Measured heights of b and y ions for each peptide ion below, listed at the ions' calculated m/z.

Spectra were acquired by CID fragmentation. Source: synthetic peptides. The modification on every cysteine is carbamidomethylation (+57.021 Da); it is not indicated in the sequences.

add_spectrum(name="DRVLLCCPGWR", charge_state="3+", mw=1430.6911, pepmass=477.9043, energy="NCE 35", peakList=[(175.119, 1, "y_1"), (181.103, 1, "y_2^2"), (186.106, 1, "b_3^2"), (242.648, 1, "b_4^2"), (258.140, 8, "y_4^2"), (272.135, 1, "b_2"), (299.190, 2, "b_5^2"), (338.155, 4, "y_5^2"), (361.198, 1, "y_2"), (371.204, 1, "b_3"), (379.205, 14, "b_6^2"), (418.171, 9, "y_6^2"), (418.220, 9, "y_3"), (459.220, 100, "b_7^2"), (484.288, 3, "b_4"), (507.747, 1, "b_8^2"), (515.273, 29, "y_4"), (531.255, 1, "y_8^2"), (536.257, 1, "b_9^2"), (580.789, 1, "y_9^2"), (597.372, 5, "b_5"), (629.297, 1, "b_10^2"), (675.303, 9, "y_5"), (757.403, 3, "b_6"), (835.334, 2, "y_6"), (917.433, 3, "b_7"), (948.418, 1, "y_7"), (1071.507, 1, "b_9")])

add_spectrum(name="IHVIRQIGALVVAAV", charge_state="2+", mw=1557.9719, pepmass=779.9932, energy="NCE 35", peakList=[(251.150, 1, "b_2"), (260.160, 1, "y_3"), (350.219, 1, "b_3"), (359.229, 2, "y_4"), (458.297, 2, "y_5"), (459.288, 1, "b_8^2"), (463.303, 1, "b_4"), (494.806, 5, "b_9^2"), (548.846, 1, "y_11^2"), (551.348, 18, "b_10^2"), (571.381, 1, "y_6"), (600.882, 48, "b_11^2"), (605.388, 1, "y_12^2"), (619.404, 1, "b_5"), (650.417, 64, "b_12^2"), (685.935, 90, "b_13^2"), (699.440, 3, "y_8"), (721.454, 100, "b_14^2"), (723.451, 3, "y_14^2"), (747.462, 4, "b_6"), (812.524, 1, "y_9"), (860.547, 6, "b_7"), (917.568, 2, "b_8"), (940.583, 1, "y_10"), (988.605, 5, "b_9"), (1096.684, 1, "y_11"), (1101.689, 8, "b_10"), (1200.758, 8, "b_11"), (1209.768, 1, "y_12"), (1299.826, 2, "b_12"), (1308.836, 1, "y_13"), (1370.863, 1, "b_13"), (1441.900, 1, "b_14")])

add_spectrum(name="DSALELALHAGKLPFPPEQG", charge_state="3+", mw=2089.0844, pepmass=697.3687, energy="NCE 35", peakList=[(203.066, 1, "b_2"), (204.098, 1, "y_2"), (274.103, 3, "b_3"), (333.140, 1, "y_3"), (387.187, 4, "b_4"), (430.193, 5, "y_4"), (475.751, 5, "b_9^2"), (506.777, 1, "y_9^2"), (511.269, 2, "b_10^2"), (516.230, 4, "b_5"), (527.246, 74, "y_5"), (535.287, 1, "y_10^2"), (539.780, 2, "b_11^2"), (570.806, 2, "y_11^2"), (603.828, 11, "b_12^2"), (629.314, 8, "b_6"), (639.336, 6, "y_12^2"), (660.370, 17, "b_13^2"), (674.314, 4, "y_6"), (700.351, 1, "b_7"), (708.896, 2, "b_14^2"), (731.396, 10, "y_14^2"), (771.367, 8, "y_7"), (782.430, 100, "b_15^2"), (787.938, 10, "y_15^2"), (813.435, 3, "b_8"), (830.956, 22, "b_16^2"), (852.459, 30, "y_16^2"), (879.483, 3, "b_17^2"), (884.451, 6, "y_8"), (909.001, 22, "y_17^2"), (944.004, 61, "b_18^2"), (944.520, 61, "y_18^2"), (950.494, 3, "b_9"), (988.036, 1, "y_19^2"), (1012.546, 1, "y_9"), (1021.531, 2, "b_10"), (1069.568, 1, "y_10"), (1078.553, 5, "b_11"), (1140.605, 2, "y_11"), (1206.648, 1, "b_12"), (1277.664, 1, "y_12"), (1319.732, 1, "b_13"), (1416.785, 1, "b_14"), (1563.853, 1, "b_15")])

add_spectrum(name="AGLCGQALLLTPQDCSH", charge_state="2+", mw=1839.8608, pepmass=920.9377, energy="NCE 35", peakList=[(402.181, 1, "b_4"), (403.139, 3, "y_3"), (459.202, 1, "b_5"), (479.208, 1, "y_8^2"), (518.166, 7, "y_4"), (587.261, 4, "b_6"), (592.292, 1, "y_10^2"), (646.225, 2, "y_5"), (658.298, 4, "b_7"), (691.840, 1, "y_12^2"), (720.351, 1, "y_13^2"), (743.278, 100, "y_6"), (771.382, 16, "b_8"), (800.366, 5, "y_14^2"), (844.325, 100, "y_7"), (884.466, 31, "b_9"), (885.419, 9, "y_16^2"), (957.409, 41, "y_8"), (997.550, 47, "b_10"), (1070.494, 42, "y_9"), (1098.598, 34, "b_11"), (1183.578, 17, "y_10"), (1195.650, 1, "b_12"), (1254.615, 10, "y_11"), (1323.709, 3, "b_13"), (1382.673, 1, "y_12"), (1438.736, 2, "b_14"), (1439.695, 4, "y_13"), (1598.766, 1, "b_15"), (1599.725, 1, "y_14"), (1685.799, 1, "b_16")])

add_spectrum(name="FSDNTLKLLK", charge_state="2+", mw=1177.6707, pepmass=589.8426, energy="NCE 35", peakList=[(235.108, 12, "b_2"), (260.197, 13, "y_2"), (350.135, 8, "b_3"), (358.257, 1, "y_6^2"), (373.281, 25, "y_3"), (415.279, 23, "y_7^2"), (460.248, 3, "b_8^2"), (464.178, 13, "b_4"), (472.792, 61, "y_8^2"), (501.376, 22, "y_4"), (516.308, 100, "y_9^2"), (516.790, 100, "b_9^2"), (565.225, 6, "b_5"), (614.460, 25, "y_5"), (678.309, 11, "b_6"), (715.508, 24, "y_6"), (806.404, 8, "b_7"), (829.551, 36, "y_7"), (919.488, 35, "b_8"), (944.578, 44, "y_8"), (1031.609, 12, "y_9"), (1032.572, 82, "b_9")])

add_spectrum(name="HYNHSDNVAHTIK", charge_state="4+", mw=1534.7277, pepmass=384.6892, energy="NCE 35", peakList=[(147.113, 11, "y_1"), (181.126, 1, "y_3^2"), (249.655, 25, "y_4^2"), (260.197, 4, "y_2"), (261.489, 2, "y_7^3"), (276.619, 48, "b_4^2"), (285.174, 9, "y_5^2"), (290.116, 2, "b_7^3"), (301.130, 4, "b_2"), (320.135, 30, "b_5^2"), (323.139, 3, "b_8^3"), (328.842, 7, "y_9^3"), (346.818, 8, "b_9^3"), (361.245, 35, "y_3"), (377.649, 23, "b_6^2"), (391.730, 9, "y_7^2"), (392.504, 12, "b_10^3"), (412.542, 8, "y_11^3"), (415.172, 11, "b_3"), (426.187, 49, "b_11^3"), (434.670, 56, "b_7^2"), (449.243, 26, "y_8^2"), (463.881, 50, "b_12^3"), (466.897, 36, "y_12^3"), (484.204, 100, "b_8^2"), (492.759, 50, "y_9^2"), (498.303, 53, "y_4"), (519.723, 24, "b_9^2"), (552.231, 9, "b_4"), (561.289, 3, "y_10^2"), (569.341, 19, "y_5"), (588.253, 5, "b_10^2"), (618.310, 2, "y_11^2"), (638.776, 5, "b_11^2"), (639.263, 5, "b_5"), (668.409, 2, "y_6"), (695.318, 1, "b_12^2"), (754.290, 1, "b_6"), (782.452, 1, "y_7"), (868.333, 1, "b_7"), (897.479, 1, "y_8"), (967.402, 1, "b_8"), (1038.439, 1, "b_9")])

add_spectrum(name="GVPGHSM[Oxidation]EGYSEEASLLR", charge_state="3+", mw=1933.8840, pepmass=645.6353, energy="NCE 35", peakList=[(201.147, 1, "y_3^2"), (254.150, 1, "b_3"), (268.135, 1, "b_6^2"), (280.182, 1, "y_5^2"), (288.203, 10, "y_2"), (311.171, 1, "b_4"), (341.652, 2, "b_7^2"), (401.287, 14, "y_3"), (406.174, 1, "b_8^2"), (409.224, 3, "y_7^2"), (434.685, 2, "b_9^2"), (448.230, 1, "b_5"), (452.740, 6, "y_8^2"), (488.319, 30, "y_4"), (516.216, 14, "b_10^2"), (535.262, 1, "b_6"), (559.356, 39, "y_5"), (559.732, 39, "b_11^2"), (562.783, 2, "y_10^2"), (624.253, 27, "b_12^2"), (627.304, 18, "y_11^2"), (682.298, 2, "b_7"), (688.399, 48, "y_6"), (688.775, 48, "b_13^2"), (700.822, 2, "y_12^2"), (724.293, 33, "b_14^2"), (744.338, 2, "y_13^2"), (767.809, 11, "b_15^2"), (811.340, 3, "b_8"), (812.867, 1, "y_14^2"), (817.441, 14, "y_7"), (824.351, 14, "b_16^2"), (841.378, 3, "y_15^2"), (868.362, 3, "b_9"), (889.904, 100, "y_16^2"), (904.473, 22, "y_8"), (939.439, 1, "y_17^2"), (1031.425, 9, "b_10"), (1067.537, 3, "y_9"), (1118.457, 4, "b_11"), (1124.558, 2, "y_10"), (1247.500, 1, "b_12")])

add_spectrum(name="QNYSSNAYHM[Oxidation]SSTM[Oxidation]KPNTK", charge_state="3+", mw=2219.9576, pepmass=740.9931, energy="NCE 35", peakList=[(230.132, 1, "y_4^2"), (243.109, 3, "b_2"), (248.160, 1, "y_2"), (294.179, 1, "y_5^2"), (362.203, 2, "y_3"), (406.172, 4, "b_3"), (418.221, 2, "y_7^2"), (459.256, 19, "y_4"), (461.737, 3, "y_8^2"), (493.204, 2, "b_4"), (505.253, 2, "y_9^2"), (533.223, 2, "b_9^2"), (578.770, 13, "y_10^2"), (587.351, 3, "y_5"), (606.741, 2, "b_10^2"), (647.300, 23, "y_11^2"), (650.257, 2, "b_11^2"), (694.279, 3, "b_6"), (728.832, 100, "y_12^2"), (734.387, 3, "y_6"), (764.350, 22, "y_13^2"), (765.316, 5, "b_7"), (821.372, 33, "y_14^2"), (835.434, 5, "y_7"), (864.888, 47, "y_15^2"), (881.862, 2, "b_15^2"), (908.404, 73, "y_16^2"), (922.466, 5, "y_8"), (930.388, 1, "b_16^2"), (987.409, 1, "b_17^2"), (989.935, 73, "y_17^2"), (1009.498, 6, "y_9"), (1046.957, 3, "y_18^2"), (1065.438, 1, "b_9"), (1156.534, 4, "y_10"), (1212.474, 1, "b_10"), (1293.593, 1, "y_11"), (1299.506, 1, "b_11")])

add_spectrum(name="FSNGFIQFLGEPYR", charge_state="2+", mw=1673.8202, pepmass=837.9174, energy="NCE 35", peakList=[(338.182, 1, "y_2"), (349.151, 1, "b_3"), (406.172, 3, "b_4"), (435.235, 62, "y_3"), (441.229, 1, "y_7^2"), (505.259, 1, "y_8^2"), (553.241, 6, "b_5"), (564.278, 26, "y_4"), (621.299, 100, "y_5"), (635.335, 1, "y_10^2"), (663.846, 1, "y_11^2"), (666.325, 10, "b_6"), (720.867, 12, "y_12^2"), (734.383, 35, "y_6"), (764.383, 5, "y_13^2"), (794.383, 10, "b_7"), (881.452, 48, "y_7"), (941.452, 8, "b_8"), (1009.510, 72, "y_8"), (1054.536, 24, "b_9"), (1111.557, 8, "b_10"), (1122.594, 51, "y_9"), (1240.600, 30, "b_11"), (1269.663, 7, "y_10"), (1326.684, 9, "y_11"), (1337.652, 1, "b_12"), (1440.727, 2, "y_12"), (1500.716, 4, "b_13"), (1527.759, 1, "y_13")])

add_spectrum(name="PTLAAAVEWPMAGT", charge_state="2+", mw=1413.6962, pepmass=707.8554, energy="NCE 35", peakList=[(199.108, 1, "b_2"), (248.124, 1, "y_3"), (312.192, 3, "b_3"), (379.165, 2, "y_4"), (383.229, 4, "b_4"), (454.266, 8, "b_5"), (476.217, 71, "y_5"), (525.303, 63, "b_6"), (624.372, 73, "b_7"), (662.297, 100, "y_6"), (753.414, 91, "b_8"), (791.339, 53, "y_7"), (890.408, 64, "y_8"), (939.493, 92, "b_9"), (961.445, 11, "y_9"), (1032.482, 7, "y_10"), (1036.546, 2, "b_10"), (1103.519, 4, "y_11"), (1167.587, 11, "b_11"), (1216.603, 1, "y_12"), (1238.624, 10, "b_12"), (1295.645, 3, "b_13"), (1317.651, 1, "y_13")])

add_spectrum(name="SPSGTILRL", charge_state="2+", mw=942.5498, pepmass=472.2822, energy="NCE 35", peakList=[(132.102, 1, "y_1"), (185.092, 45, "b_2"), (257.689, 2, "y_4^2"), (272.124, 10, "b_3"), (288.203, 24, "y_2"), (308.213, 3, "y_5^2"), (329.146, 7, "b_4"), (336.724, 1, "y_6^2"), (380.240, 7, "y_7^2"), (401.287, 54, "y_3"), (406.735, 96, "b_8^2"), (428.766, 100, "y_8^2"), (430.193, 13, "b_5"), (514.371, 46, "y_4"), (543.277, 13, "b_6"), (615.419, 30, "y_5"), (656.361, 7, "b_7"), (672.440, 64, "y_6"), (759.472, 96, "y_7"), (812.462, 5, "b_8"), (856.525, 3, "y_8")])

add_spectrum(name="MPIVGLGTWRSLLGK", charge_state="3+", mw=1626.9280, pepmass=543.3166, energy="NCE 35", peakList=[(159.113, 1, "y_3^2"), (204.134, 2, "y_2"), (229.101, 4, "b_2"), (259.171, 1, "y_5^2"), (317.218, 1, "y_3"), (337.221, 1, "y_6^2"), (342.185, 20, "b_3"), (430.261, 2, "y_7^2"), (430.302, 2, "y_4"), (441.253, 8, "b_4"), (480.785, 2, "y_8^2"), (498.274, 2, "b_5"), (509.296, 11, "y_9^2"), (517.334, 3, "y_5"), (556.308, 1, "b_10^2"), (565.838, 7, "y_10^2"), (594.348, 100, "y_11^2"), (599.824, 1, "b_11^2"), (611.359, 2, "b_6"), (643.883, 63, "y_12^2"), (656.366, 2, "b_12^2"), (668.380, 1, "b_7"), (673.436, 1, "y_6"), (712.908, 1, "b_13^2"), (741.419, 2, "b_14^2"), (769.428, 1, "b_8"), (859.515, 1, "y_7"), (955.507, 1, "b_9"), (960.562, 1, "y_8"), (1017.584, 1, "y_9"), (1111.608, 1, "b_10"), (1130.668, 1, "y_10"), (1187.690, 1, "y_11"), (1198.640, 1, "b_11"), (1286.758, 1, "y_12"), (1311.724, 1, "b_12")])